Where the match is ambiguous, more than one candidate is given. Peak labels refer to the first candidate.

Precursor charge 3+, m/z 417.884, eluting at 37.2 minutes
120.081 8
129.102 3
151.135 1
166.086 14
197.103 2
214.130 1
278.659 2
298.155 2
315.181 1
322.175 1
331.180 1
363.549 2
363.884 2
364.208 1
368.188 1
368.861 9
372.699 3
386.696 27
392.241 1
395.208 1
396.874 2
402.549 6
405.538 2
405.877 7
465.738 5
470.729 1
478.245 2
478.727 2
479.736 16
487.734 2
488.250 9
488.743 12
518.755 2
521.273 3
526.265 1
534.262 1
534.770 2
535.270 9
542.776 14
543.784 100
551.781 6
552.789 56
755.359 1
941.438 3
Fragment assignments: y_1 = 166.086; b_2 = 214.130; b_4 2+ = 278.659; b_5 2+ = 322.175; b_6 2+ = 386.696; b_7 2+ = 479.736; b_8 2+ = 543.784; b_2-NH3 = 197.103; b_6-NH3 = 755.359; b_7-NH3 = 941.438; b_7-H2O 2+ = 470.729; b_8-NH3 2+ = 535.270; WK internal = 315.181; imm F = 120.081
Matches:
- GRWRSEWKF: 0.99
Modifications: none
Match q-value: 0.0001
Neutral mass: 1250.630 Da
Residues whose order the peaks leave open: G1-R2, W3-R4

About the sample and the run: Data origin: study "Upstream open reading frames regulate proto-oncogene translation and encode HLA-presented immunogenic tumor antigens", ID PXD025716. organism=Homo sapiens. Sample details: material: CD34-enriched hematopoietic progenitor cells from mobilized blood; clinical group: benign (no hematological malignancy); extract: HLA class I peptides (W6/32 immunoaffinity); method: nano-LC-MS/MS, Orbitrap Fusion Lumos, CID, positive. The workflow contained no protease digestion step. The data were collected using CID fragmentation.